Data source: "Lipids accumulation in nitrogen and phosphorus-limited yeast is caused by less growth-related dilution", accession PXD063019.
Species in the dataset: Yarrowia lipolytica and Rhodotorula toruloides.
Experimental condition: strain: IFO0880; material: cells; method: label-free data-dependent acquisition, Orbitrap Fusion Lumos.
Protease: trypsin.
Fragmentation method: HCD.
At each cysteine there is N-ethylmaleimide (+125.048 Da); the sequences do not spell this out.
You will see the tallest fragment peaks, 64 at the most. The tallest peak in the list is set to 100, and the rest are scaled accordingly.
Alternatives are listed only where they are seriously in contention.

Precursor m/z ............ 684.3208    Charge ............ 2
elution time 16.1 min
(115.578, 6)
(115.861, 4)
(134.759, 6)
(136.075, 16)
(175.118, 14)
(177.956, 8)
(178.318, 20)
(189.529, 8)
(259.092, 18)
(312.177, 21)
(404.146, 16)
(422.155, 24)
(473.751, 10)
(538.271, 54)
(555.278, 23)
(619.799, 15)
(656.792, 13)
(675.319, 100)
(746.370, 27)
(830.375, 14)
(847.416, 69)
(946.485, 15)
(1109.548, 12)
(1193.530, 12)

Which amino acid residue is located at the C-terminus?
Arginine, R.

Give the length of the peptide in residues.
A total of 11 residues.

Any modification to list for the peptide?
None.

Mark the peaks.
y1 +R at 175.118; y2 +H at 312.177; y4 +PE at 538.271; y6 +AH at 746.370; y7 +T at 847.416; y8 +V at 946.485; y8 2+ at 473.751; y9 +Y at 1109.548; y9 2+ at 555.278; y10 2+ +E at 619.799; b2 +EE at 259.092; b3 +Y at 422.155; b7 at 830.375; b10 +PEH at 1193.530; b3-H2O at 404.146; immonium Y at 136.075

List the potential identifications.
EEYVTAHPEHR 99%

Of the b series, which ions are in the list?
b2, b3, b7 and b10.